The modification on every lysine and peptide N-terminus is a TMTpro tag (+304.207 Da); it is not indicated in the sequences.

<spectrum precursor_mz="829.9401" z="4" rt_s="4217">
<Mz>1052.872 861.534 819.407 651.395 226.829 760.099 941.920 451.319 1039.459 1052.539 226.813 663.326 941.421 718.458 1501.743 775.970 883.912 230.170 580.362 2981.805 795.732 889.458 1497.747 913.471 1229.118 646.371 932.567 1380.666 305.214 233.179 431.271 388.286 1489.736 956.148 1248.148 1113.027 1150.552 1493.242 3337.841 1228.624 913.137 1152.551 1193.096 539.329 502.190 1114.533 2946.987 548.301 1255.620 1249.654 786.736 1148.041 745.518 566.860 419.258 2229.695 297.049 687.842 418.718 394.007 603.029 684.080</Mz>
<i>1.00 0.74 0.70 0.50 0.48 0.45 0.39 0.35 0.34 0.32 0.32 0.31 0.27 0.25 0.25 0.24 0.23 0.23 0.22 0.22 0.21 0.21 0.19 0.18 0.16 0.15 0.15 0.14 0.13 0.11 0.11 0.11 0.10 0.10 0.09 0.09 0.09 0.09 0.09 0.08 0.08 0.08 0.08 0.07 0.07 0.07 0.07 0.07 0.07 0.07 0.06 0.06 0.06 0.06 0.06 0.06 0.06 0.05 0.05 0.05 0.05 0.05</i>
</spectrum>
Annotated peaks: 305.214 whole tag | 419.258 b1 | 431.271 y5++ | 451.319 y1 | 502.190 internal DRDD | 548.301 b2 | 580.362 y2 | 646.371 y12+++ | 651.395 y3 | 663.326 b3 | 718.458 y8++ | 760.099 y15+++ | 775.970 y9++ | 795.732 b16+++ | 819.407 b17+++ | 861.534 y5 | 883.912 b13++ | 889.458 b19+++ | 913.137 b20+++ | 913.471 b20+++ isotope | 932.567 y6 | 941.421 b14++ | 941.920 b14++ isotope | 956.148 b21+++ | 1039.459 b7 | 1152.551 b8 | 1193.096 b16++ | 1228.624 b17++ | 1229.118 b17++ isotope | 1380.666 b10
Sequences that fit:
- NEDGGFDLLDRDDDKAAPIAEK (confidence 99%)
Formula: C125[13C]21H233N31[15N]6O49; Theoretical neutral mass: 3315.7404 Da; Precursor mass error: -2.8 ppm; Explained intensity: 60%; Bond coverage: 13 of 21; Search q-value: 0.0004; Protein match: Lipoprotein (Bd0050, Q6MRM5); Protein positions: 105-126; Measured neutral mass: 3315.731 Da; Order not shown by the fragments: G4-D7, L9-D10, R11-D13, K15-A16, P18-I19

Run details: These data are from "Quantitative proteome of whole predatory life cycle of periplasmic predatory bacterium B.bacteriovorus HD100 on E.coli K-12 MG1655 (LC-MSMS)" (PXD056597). The sample was prepared from Bdellovibrio bacteriovorus HD100. Sample details: strain: HD100 and K-12 MG1655; material: cell pellet; genotype: wild type; medium: Ca/HEPES buffer. Proteolytic enzyme: trypsin. Note that the instrument was Orbitrap Fusion Lumos.